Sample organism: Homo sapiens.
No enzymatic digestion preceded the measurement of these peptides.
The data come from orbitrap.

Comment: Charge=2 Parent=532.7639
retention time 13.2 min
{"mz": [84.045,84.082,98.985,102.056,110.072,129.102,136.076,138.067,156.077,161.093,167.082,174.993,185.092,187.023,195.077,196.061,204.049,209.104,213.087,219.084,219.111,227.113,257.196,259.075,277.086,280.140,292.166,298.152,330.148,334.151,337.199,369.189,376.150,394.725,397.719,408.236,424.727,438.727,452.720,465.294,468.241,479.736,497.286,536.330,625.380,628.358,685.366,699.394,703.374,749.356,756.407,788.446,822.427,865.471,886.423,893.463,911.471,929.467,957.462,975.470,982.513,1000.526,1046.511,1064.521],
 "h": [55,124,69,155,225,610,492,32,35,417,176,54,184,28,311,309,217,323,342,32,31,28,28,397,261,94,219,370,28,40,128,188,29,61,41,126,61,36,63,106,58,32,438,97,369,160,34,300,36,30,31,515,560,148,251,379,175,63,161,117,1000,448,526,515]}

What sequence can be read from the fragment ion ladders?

Given a precursor m/z of 532.7639 and a charge of 2+, the neutral mass equals 1063.513 Da.

Beginning at water plus a proton (19.018), read the y ions from the C-terminus:
y2 161.093: +142.075 = perhaps A + A
y3 298.152: +137.059 = H
y4 369.189: +71.037 = A
y5 497.286: +128.097 = K
y6 625.380: +128.094 = K
y7 788.446: +163.066 = Y
The last y ion falls 276.07 short of MH+, which corresponds to a gap, perhaps E + M(+15.99)

b ions read from the N-terminal end; the starting point is a proton (1.007):
b2 277.086: +276.079 = a gap, perhaps E + M(+15.99)
b 975.470: +698.384 = residues left unassigned
Mass difference, last b ion to MH+ minus H2O: 71.04 = A

Given the precursor mass, the b ion at 975.470 and the y ion at 161.093 break bonds that are 71.04 apart: A

Result: <gap 276.079>YKKAHAA, incomplete where a mass is shown.

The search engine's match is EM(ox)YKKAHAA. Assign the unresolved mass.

The gap of 276.079 is EM(ox), calculated 276.078.
Peptide mass: 1063.512 Da (calculated).

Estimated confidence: high, 99%
What each peak is:
84.045: Imm-E-H2O
84.082: Imm-K-NH3
102.056: a1
110.072: Imm-H
136.076: Imm-Y
161.093: y2
213.087: b2-CH4SO
259.075: b2-H2O
277.086: b2
280.140: y3-H2O
298.152: y3
337.199: internal-KAH
369.189: y4
376.150: b3-CH4SO
394.725: y7++
408.236: internal-KAHA
452.720: b7++
465.294: internal-KKAH
468.241: y8++
497.286: y5
625.380: y6
703.374: b6-CH4SO
788.446: y7
886.423: b7-H2O
911.471: b8-CH4SO
957.462: b8-H2O
975.470: b8
1064.521: prec